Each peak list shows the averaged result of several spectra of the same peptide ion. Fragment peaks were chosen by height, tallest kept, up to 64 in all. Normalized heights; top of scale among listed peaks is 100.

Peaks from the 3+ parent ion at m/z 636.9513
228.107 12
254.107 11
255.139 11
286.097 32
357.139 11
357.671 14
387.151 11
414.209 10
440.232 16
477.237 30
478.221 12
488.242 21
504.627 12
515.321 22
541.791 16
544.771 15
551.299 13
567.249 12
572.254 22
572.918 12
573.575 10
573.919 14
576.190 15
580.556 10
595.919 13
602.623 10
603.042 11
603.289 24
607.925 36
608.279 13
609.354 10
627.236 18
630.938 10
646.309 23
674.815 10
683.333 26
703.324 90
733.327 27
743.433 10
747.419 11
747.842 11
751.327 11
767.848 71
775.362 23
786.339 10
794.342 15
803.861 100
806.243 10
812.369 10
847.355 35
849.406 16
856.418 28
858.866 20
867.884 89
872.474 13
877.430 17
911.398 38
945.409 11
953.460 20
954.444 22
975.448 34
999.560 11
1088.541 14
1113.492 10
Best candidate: SSEAEMDALKDEYHQR
Assignment confidence: secure, 99%
PTMs: none
Share of listed intensity explained: 41%
Bonds covered: 9 of 15
Residues whose order the peaks leave open: S2-A4, M6-A8, D11-E12, H14-Q15
Fragment annotation: [(286.097, "b3-H2O"), (357.139, "b4-H2O"), (357.671, "y5-H2O^2"), (440.232, "y3"), (488.242, "y7^2"), (544.771, "y8^2"), (603.289, "y4"), (630.938, "p-H2O^3"), (703.324, "y11^2"), (767.848, "y12^2"), (794.342, "y13-H2O^2"), (847.355, "y6"), (858.866, "b15-H2O^2"), (867.884, "b15^2"), (911.398, "y15^2"), (975.448, "y7"), (1088.541, "y8")]

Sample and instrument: The sample under study is from Zea mays. Fragmentation was done with CID.